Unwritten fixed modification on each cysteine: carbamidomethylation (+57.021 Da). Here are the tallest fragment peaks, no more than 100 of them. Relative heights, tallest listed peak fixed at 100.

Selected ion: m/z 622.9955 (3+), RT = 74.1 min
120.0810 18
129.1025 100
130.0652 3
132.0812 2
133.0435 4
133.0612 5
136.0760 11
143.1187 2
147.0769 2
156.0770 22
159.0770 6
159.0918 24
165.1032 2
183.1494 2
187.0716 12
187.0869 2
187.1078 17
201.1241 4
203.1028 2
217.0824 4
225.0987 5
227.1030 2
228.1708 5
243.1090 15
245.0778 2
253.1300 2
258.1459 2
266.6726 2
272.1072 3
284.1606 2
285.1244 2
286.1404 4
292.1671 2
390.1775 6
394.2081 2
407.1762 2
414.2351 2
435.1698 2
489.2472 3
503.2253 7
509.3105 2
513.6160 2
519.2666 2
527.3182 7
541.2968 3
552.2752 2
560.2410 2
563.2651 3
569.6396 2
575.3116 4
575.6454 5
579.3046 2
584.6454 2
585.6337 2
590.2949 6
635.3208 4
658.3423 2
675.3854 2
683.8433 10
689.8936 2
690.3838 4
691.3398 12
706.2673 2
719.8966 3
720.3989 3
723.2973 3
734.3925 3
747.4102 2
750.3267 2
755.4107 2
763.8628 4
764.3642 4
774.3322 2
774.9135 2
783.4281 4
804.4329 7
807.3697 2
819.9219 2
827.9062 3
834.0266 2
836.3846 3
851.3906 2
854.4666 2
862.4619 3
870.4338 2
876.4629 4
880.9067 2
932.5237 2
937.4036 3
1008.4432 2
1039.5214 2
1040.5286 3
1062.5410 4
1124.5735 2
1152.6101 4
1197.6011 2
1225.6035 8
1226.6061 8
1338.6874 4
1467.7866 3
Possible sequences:
  DAVKIYGKTKEQFGWP 99%
Mods: none
Chemical formula: C88H131N21O24
Intensity explained: 21%
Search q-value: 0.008
Neutral mass: 1865.965 Da
Assignments: [(120.0810, "immonium F"), (136.0760, "immonium Y"), (159.0770, "a_2"), (159.0918, "immonium W"), (187.0716, "b_2"), (258.1459, "a_3"), (286.1404, "b_3"), (414.2351, "b_4"), (509.3105, "b_5-H2O"), (527.3182, "b_5"), (552.2752, "y_9-NH3^2"), (690.3838, "b_6"), (747.4102, "b_7"), (774.9135, "b_14-NH3^2"), (783.4281, "b_14^2"), (876.4629, "b_15^2")]

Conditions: Digestion protease: Asp-N. The instrument was Orbitrap Exploris 480, and the fragmentation method was HCD.